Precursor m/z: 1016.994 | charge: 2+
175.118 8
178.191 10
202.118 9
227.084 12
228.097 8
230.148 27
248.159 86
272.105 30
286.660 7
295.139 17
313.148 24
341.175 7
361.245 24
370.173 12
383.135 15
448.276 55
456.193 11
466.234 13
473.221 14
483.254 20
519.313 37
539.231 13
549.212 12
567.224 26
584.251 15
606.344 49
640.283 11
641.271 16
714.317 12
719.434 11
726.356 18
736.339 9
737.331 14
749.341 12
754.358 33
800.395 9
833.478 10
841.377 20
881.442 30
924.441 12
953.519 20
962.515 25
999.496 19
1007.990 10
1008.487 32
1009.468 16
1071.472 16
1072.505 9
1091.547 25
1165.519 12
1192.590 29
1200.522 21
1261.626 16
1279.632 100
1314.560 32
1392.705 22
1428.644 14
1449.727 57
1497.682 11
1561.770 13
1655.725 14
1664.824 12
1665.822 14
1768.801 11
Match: C[Pyro-carbamidomethyl]KPSQGLSTEENLSASITK
Chance of being right: 75%
Lower-ranked matches: something else (confidence 25%)
Identified fragments: 248.159 [y2]; 361.245 [y3]; 448.276 [y4]; 519.313 [y5]; 606.344 [y6]; 719.434 [y7]; 833.478 [y8]; 962.515 [y9]; 1091.547 [y10]; 1192.590 [y11]; 1279.632 [y12]; 1392.705 [y13]; 1449.727 [y14]; 1664.824 [y16]; 881.442 [y17 2+]; 272.105 [b2]; 456.193 [b4]; 584.251 [b5]; 641.271 [b6]; 754.358 [b7]; 841.377 [b8]; 1071.472 [b10]; 1200.522 [b11]; 1314.560 [b12]; 714.317 [b13 2+]; 230.148 [y2-H2O]; 1261.626 [y12-H2O]; 567.224 [b5-NH3]; 736.339 [b7-H2O]; 737.331 [b7-NH3]; 924.441 [b9-H2O]; 1497.682 [b14-NH3]; 749.341 [b14-NH3 2+]; 1655.725 [b16-NH3]; 1768.801 [b17-NH3]; 726.356 [a7]; 1007.990 [p-H2O 2+]; 1008.487 [p-NH3 2+]; 295.139 [int(PSQ-H2O)]; 313.148 [int(PSQ)]; 370.173 [int(PSQG)]; 483.254 [int(PSQGL)]; 1665.822 [y16 isotope]

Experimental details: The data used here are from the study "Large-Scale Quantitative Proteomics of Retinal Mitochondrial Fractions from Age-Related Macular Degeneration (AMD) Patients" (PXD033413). Sampled organism(s): Homo sapiens. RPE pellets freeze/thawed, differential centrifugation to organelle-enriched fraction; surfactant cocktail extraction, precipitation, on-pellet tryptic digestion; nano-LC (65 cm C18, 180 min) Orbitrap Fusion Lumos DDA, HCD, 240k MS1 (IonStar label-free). The sample: material: retinal pigment epithelium, organelle-enriched fraction; clinical group: early AMD (Minnesota Grading System stage 2). The sample was digested using trypsin. Analysis was carried out on Orbitrap Fusion Lumos.